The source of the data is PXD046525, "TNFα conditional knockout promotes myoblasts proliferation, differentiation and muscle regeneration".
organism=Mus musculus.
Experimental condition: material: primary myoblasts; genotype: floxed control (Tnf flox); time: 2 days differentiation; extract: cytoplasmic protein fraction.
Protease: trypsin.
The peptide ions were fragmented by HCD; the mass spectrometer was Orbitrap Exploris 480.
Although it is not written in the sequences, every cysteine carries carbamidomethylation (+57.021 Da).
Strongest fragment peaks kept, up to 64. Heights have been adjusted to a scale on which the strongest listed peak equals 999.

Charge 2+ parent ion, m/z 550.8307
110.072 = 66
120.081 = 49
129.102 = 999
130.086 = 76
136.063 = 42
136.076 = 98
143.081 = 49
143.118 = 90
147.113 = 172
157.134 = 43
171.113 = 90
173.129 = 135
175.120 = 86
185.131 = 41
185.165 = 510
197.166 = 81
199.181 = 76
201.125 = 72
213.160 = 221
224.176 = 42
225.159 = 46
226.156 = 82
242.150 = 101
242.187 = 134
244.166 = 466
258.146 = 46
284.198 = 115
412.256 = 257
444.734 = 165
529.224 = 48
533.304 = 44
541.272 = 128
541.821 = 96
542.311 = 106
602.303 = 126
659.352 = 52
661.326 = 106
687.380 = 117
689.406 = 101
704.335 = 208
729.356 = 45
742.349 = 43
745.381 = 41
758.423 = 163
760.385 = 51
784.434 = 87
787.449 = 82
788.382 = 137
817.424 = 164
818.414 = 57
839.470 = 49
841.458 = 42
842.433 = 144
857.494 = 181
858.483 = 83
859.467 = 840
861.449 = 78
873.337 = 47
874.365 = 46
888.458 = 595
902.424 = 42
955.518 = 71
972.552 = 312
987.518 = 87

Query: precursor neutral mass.
1099.647 Da = 2 × (m/z − 1.00728).

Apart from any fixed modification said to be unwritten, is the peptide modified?
No.

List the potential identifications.
KLTAFQPAPK
Reliability: 90%

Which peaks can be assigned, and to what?
120.08: Imm-F; 129.10: y1-H2O; 130.09: y1-NH3; 147.11: y1; 224.18: b2-H2O; 225.16: b2-NH3; 226.16: y2-H2O; 242.19: b2; 244.17: y2; 412.26: y4; 541.82: prec-H2O^2; 542.31: prec-NH3^2; 687.38: y6; 689.41: b6; 758.42: y7; 839.47: b8-H2O; 841.46: y8-H2O; 842.43: y8-NH3; 857.49: b8; 859.47: y8; 955.52: y9-NH3; 972.55: y9

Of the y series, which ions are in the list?
y1, y2, y4, y6, y7, y8 and y9.

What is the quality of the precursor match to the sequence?
The m/z calculates to 550.8268, so the error is +7.1 ppm.

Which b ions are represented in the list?
b2, b6 and b8.

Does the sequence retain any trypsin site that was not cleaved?
Yes, 1: after K1.